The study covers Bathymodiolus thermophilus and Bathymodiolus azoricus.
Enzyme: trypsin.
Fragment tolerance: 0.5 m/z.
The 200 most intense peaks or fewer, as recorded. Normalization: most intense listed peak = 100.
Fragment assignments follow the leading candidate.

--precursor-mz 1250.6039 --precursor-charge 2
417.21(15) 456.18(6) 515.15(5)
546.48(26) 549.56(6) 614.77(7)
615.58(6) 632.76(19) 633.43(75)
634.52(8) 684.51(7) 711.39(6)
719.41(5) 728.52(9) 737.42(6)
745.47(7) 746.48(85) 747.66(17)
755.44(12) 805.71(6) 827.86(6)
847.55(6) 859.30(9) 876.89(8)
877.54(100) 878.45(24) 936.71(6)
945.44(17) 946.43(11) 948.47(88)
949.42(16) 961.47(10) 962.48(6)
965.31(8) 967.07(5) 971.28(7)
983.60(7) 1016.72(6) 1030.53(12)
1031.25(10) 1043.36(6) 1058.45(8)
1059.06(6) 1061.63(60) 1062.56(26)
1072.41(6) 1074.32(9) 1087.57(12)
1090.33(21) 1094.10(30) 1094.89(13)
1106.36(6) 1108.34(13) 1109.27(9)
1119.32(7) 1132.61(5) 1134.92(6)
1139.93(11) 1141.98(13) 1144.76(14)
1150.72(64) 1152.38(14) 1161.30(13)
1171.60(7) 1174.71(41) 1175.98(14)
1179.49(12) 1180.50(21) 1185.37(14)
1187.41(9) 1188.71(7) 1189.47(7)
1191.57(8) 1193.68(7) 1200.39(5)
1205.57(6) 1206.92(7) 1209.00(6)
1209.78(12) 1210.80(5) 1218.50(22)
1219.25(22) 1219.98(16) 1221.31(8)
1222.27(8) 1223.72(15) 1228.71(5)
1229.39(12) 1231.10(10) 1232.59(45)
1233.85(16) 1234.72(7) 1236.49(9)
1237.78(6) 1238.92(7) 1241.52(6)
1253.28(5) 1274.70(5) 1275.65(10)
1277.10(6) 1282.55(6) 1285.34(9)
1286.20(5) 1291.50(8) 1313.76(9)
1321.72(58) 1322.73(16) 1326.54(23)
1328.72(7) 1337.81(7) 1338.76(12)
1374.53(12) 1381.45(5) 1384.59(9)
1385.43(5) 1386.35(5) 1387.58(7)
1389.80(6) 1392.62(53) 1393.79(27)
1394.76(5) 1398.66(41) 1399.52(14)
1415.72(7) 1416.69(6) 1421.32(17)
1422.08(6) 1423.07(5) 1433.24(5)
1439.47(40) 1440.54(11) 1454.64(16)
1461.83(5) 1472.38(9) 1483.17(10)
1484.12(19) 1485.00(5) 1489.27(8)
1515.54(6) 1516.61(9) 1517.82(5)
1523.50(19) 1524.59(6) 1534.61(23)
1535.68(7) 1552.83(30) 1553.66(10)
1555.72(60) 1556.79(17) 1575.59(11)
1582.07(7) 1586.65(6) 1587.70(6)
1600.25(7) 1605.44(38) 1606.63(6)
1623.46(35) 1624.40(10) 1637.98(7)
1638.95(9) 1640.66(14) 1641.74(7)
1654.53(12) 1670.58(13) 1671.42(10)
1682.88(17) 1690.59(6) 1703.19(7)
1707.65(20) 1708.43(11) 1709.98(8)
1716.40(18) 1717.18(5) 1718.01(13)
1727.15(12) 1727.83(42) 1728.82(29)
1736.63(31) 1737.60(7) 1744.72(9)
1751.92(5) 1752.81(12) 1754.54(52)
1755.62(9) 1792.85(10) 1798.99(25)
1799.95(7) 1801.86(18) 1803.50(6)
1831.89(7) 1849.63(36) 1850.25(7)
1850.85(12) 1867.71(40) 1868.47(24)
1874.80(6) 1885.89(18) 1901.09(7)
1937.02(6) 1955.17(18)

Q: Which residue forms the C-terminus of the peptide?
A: R = arginine.

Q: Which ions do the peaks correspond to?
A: 417.21 is y3, 546.48 is y4, 633.43 is y5, 634.52 is y5 iso1, 745.47 is a8, 746.48 is y6, 747.66 is y6 iso1, 755.44 is b8-H2O, 877.54 is y7, 878.45 is y7 iso1, 945.44 is b10, 946.43 is b10 iso1, 948.47 is y8, 949.42 is y8 iso1, 1058.45 is y19²⁺, 1061.63 is y9, 1062.56 is y9 iso1, 1094.10 is y20²⁺, 1108.34 is b11, 1109.27 is b11 iso1, 1150.72 is y21²⁺, 1174.71 is y10, 1179.49 is b12, 1321.72 is y11, 1322.73 is y11 iso1, 1326.54 is b13, 1392.62 is y12, 1393.79 is y12 iso1, 1439.47 is b14, 1440.54 is b14 iso1, 1552.83 is b15, 1553.66 is b15 iso1, 1555.72 is y13, 1556.79 is y13 iso1, 1727.83 is y15, 1728.82 is y15 iso1, 1798.99 is y16, 1799.95 is y16 iso1, 1867.71 is b18, 1885.89 is y17, 1937.02 is b19-H2O

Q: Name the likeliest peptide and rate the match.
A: TVLADDSAGDYAM[Oxidation]ILAMLSELER
Assignment confidence: firm, 99%

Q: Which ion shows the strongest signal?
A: m/z 877.54 is labelled y7, which refers to the last 7 residues (MLSELER), charge 1+.

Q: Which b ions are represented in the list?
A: b10, b11, b12, b13, b14, b15 and b18.